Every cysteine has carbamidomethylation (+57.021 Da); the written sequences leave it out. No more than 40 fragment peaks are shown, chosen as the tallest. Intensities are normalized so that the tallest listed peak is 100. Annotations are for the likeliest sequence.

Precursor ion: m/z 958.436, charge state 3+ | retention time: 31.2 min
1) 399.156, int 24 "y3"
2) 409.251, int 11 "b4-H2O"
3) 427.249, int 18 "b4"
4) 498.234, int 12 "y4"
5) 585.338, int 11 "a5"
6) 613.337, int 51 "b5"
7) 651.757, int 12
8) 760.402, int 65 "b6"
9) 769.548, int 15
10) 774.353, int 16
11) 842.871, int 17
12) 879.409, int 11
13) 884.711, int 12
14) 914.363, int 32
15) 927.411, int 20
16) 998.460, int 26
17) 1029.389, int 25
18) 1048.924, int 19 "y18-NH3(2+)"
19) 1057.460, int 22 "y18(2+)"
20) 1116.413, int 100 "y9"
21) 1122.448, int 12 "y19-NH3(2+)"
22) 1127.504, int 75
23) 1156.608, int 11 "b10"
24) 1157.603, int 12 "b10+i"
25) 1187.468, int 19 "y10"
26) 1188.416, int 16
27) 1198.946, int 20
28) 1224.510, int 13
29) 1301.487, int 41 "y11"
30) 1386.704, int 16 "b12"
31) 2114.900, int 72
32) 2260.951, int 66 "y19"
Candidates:
#1 EIALWFPEGITEWNAN(+0.98)DDSWVHEN - 85%
#2 anything else - 15%
Mods: deamidation on N16 | Neutral mass: 2872.286 Da

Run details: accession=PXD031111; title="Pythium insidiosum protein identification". The sample was sourced from Pythium sp. PV So7. Sample conditions: strain: Pi-S; material: cell-free culture filtrate; medium: Sabouraud dextrose broth; time: 7 days; treatment: 37 °C (body temperature). Protease: trypsin. MS/MS acquired on Bruker Daltonics micrOTOF series.